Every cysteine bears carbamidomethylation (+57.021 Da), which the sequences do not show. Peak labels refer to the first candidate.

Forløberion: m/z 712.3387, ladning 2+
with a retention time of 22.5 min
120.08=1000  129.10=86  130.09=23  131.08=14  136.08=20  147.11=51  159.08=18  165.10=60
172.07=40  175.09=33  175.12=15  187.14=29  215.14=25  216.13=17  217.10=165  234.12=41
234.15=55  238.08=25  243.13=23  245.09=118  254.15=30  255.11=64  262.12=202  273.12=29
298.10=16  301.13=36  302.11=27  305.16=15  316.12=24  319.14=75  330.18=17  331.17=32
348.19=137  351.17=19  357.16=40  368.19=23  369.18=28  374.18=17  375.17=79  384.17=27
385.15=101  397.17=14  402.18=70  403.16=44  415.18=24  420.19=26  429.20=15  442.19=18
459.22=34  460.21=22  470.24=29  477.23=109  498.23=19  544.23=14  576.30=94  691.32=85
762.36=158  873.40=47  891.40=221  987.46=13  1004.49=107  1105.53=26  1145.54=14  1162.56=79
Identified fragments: 147.11: y1 +K | 348.19: y3 +NS | 477.23: y4 +E | 576.30: y5 +V | 691.32: y6 +D | 762.36: y7 +A | 891.40: y8 +E | 1004.49: y9 +I | 1105.53: y10 +T | 1162.56: y11 +G | 262.12: b2 +FN | 319.14: b3 +G | 420.19: b4 +T | 129.10: y1-H2O | 130.09: y1-NH3 | 216.13: y2-H2O | 330.18: y3-H2O | 459.22: y4-H2O | 460.21: y4-NH3 | 873.40: y8-H2O | 987.46: y9-NH3 | 1145.54: y11-NH3 | 245.09: b2-NH3 | 301.13: b3-H2O | 302.11: b3-NH3 | 402.18: b4-H2O | 403.16: b4-NH3 | 131.08: internal GT-CO | 159.08: internal GT | 172.07: internal NG | 187.14: internal TI-CO | 215.14: internal TI | 243.13: internal IE | 255.11: internal NGT-H2O | 273.12: internal NGT | 298.10: internal EAD-H2O | 316.12: internal EAD | 415.18: internal EADV | 429.20: internal IEAD | 120.08: F immonium
Candidate sequences: {"FNGTIEADVENSK": "99%"}
Modifications: none
Theoretical neutral mass: 1422.6627 Da
Explained intensity: 78%
Order not shown by the fragments: F1-N2, N11-S12

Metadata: Proteins were subjected to digestion with trypsin. MS/MS on Q Exactive HF, fragmentation by HCD.